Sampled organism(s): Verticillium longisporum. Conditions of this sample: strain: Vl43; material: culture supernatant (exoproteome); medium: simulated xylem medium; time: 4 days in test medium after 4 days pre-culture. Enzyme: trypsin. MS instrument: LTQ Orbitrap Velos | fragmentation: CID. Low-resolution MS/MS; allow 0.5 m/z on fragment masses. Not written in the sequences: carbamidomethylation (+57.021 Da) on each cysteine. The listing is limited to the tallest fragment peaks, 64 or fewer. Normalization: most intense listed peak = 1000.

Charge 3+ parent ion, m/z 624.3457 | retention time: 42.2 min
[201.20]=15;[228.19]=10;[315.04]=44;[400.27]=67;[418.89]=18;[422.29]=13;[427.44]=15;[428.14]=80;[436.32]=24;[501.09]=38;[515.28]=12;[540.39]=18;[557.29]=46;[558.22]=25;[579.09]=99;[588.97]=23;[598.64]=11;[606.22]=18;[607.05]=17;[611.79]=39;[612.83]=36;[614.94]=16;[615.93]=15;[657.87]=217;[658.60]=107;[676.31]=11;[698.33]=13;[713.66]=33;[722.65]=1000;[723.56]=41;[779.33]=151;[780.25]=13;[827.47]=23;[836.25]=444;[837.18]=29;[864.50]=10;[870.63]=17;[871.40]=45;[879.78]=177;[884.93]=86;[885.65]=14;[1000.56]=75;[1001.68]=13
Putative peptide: ISNIEASRPNISSLLEK
Match probability: 99%
Modifications: none | Calculated mass: 1870.0160 Da | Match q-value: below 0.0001
Peak identities:
  315.04 b3+
  400.27 a4+
  428.14 b4+
  436.32 b8++
  501.09 y9++
  557.29 b5+
  579.09 y10++
  657.87 y12++
  722.65 y13++
  779.33 y14++
  836.25 y15++
  871.40 b8+
  879.78 y16++
  1000.56 y9+
  1001.68 y9+ iso1